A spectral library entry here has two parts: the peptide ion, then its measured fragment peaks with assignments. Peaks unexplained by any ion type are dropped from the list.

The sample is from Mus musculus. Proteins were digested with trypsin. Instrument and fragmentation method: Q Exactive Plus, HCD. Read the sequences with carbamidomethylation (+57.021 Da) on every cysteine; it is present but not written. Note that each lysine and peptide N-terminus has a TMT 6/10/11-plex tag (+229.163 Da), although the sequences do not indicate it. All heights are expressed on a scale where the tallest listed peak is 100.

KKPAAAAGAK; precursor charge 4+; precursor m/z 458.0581
```
230.169  100 <intact tag>
395.274  61 <b5+++>
504.332  61 <y3+>
418.953  46 <b6+++>
376.274  41 <y1+>
371.595  29 <b4+++>
575.369  28 <y4+>
442.632  25 <b7+++>
447.311  23 <y2+>
592.408  20 <b5++>
461.639  16 <b8+++>
628.429  16 <b6++ isotope>
627.927  16 <b6++>
556.887  14 <b4++>
646.405  13 <y5+>
315.565  11 <b2+++>
691.955  10 <b8++>
294.217  8 <b1++>
663.442  4 <b7++>
```
Confidence: 0.99

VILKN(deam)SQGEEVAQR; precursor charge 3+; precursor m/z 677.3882
```
230.169  100 <intact tag>
514.347  81 <b5++>
1003.474  46 <y9+>
175.118  38 <y1+>
329.237  29 <b1+>
779.443  19 <b10++>
301.242  17 <a1+>
442.320  16 <b2+>
714.922  15 <b9++>
456.833  14 <b4++>
473.281  13 <y4+>
671.716  8 <prec-NH3+++>
1118.501  8 <y10+>
555.403  8 <b3+>
851.465  7 <y13++>
158.091  7 <y1-NH3+>
794.923  6 <y12++>
621.891  6 <b7++>
286.150  6 <y2-NH3+>
112.087  6 <Imm-R-NH3>
788.384  5 <y7+>
200.102  5 <internal AQ>
602.322  5 <y5+>
738.383  5 <y11++>
699.452  4 <internal ILKN(deam)>
671.388  4 <prec-H2O+++>
650.402  4 <b8++>
557.864  4 <b6++>
102.055  4 <Imm-E>
```
Confidence: 0.99